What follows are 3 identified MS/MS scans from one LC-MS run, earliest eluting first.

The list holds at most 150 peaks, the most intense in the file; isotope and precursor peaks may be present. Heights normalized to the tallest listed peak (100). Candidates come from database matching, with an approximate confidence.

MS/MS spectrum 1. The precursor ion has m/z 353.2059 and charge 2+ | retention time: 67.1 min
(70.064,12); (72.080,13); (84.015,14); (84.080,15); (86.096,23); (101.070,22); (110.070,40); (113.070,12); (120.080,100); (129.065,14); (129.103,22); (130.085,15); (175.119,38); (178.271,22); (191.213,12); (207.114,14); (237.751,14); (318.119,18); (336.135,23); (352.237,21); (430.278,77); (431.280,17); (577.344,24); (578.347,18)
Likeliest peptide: GAFGVVR
Estimated confidence: strong
Mass error: +0.4 ppm
Residues the ladder does not order: G1-A2, G4-V6
Annotation: immonium V = 72.080 | a2+ = 101.070 | immonium F = 120.080 | b2+ = 129.065 | y1+ = 175.119 | y4+ = 430.278 | y4+ isotope = 431.280 | y5+ = 577.344 | y5+ isotope = 578.347

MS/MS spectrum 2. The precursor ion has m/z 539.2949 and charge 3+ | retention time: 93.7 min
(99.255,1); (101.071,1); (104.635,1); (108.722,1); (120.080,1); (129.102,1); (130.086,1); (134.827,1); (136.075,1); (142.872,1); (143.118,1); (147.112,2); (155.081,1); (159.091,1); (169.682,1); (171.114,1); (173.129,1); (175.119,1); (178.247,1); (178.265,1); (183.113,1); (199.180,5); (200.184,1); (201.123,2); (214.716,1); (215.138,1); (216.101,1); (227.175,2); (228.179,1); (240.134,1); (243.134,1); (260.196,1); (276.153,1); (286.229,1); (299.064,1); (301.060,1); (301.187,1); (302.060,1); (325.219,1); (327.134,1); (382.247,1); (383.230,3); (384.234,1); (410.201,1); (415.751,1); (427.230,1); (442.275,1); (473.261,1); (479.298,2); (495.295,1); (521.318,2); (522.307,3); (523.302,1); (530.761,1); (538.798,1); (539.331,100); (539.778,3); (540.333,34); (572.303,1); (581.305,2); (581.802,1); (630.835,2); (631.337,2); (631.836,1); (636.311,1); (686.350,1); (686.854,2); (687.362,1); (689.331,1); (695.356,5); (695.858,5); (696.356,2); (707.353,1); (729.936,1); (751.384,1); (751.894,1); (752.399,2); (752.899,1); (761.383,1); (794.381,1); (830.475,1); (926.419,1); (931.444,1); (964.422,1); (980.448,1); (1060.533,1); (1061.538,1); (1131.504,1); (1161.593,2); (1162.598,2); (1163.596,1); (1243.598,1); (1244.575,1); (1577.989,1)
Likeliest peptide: LLEVTDDDRLWLK
Estimated confidence: very strong
Mass error: +0.7 ppm
Residues the ladder does not order: D8-W11
Annotation: y1-H2O+ = 129.102 | y1-NH3+ = 130.086 | y1+ = 147.112 | immonium W = 159.091 | a2+ = 199.180 | a2+ isotope = 200.184 | b2+ = 227.175 | b2+ isotope = 228.179 | y2+ = 260.196 | y6++ = 415.751 | y7++ = 473.261 | y9-H2O++ = 572.303 | y9++ = 581.305 | y9++ isotope = 581.802 | y10++ = 630.835 | y10++ isotope = 631.337 | y10++ 2nd isotope = 631.836 | y11-H2O++ = 686.350 | y11-NH3++ = 686.854 | y11++ = 695.356 | y11++ isotope = 695.858 | y11++ 2nd isotope = 696.356 | y12++ = 751.894 | y6+ = 830.475 | y8+ = 1060.533 | y8+ isotope = 1061.538 | y9+ = 1161.593 | y9+ isotope = 1162.598 | y9+ 2nd isotope = 1163.596

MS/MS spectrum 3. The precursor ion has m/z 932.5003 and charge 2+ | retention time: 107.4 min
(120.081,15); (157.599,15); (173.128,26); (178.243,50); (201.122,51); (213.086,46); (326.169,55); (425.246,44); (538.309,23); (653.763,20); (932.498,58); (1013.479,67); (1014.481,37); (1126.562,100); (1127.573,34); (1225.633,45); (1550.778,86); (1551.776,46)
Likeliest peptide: SIIPDIVIFSDTSELSK
Estimated confidence: strong
Mass error: -0.9 ppm
Residues the ladder does not order: S1-I2, P4-I6, F9-K17
Annotation: immonium F = 120.081 | a2+ = 173.128 | b2+ = 201.122 | internal PD = 213.086 | internal IPD = 326.169 | precursor++ = 932.498 | y9+ = 1013.479 | y9+ isotope = 1014.481 | y10+ = 1126.562 | y10+ isotope = 1127.573 | y11+ = 1225.633 | y14+ = 1550.778 | y14+ isotope = 1551.776

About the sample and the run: Yeast (Saccharomyces cerevisiae) strains expressing HA-tagged Tom40 or a Tom40-18 variant were compared with a pdr5-deletion strain carrying the empty p426-ADH vector, four replicates each. The design likely probes proteins associated with the mitochondrial outer membrane translocase Tom40. Sample conditions: organism: Saccharomyces cerevisiae. Proteins were subjected to digestion with trypsin. Fragmentation method: HCD.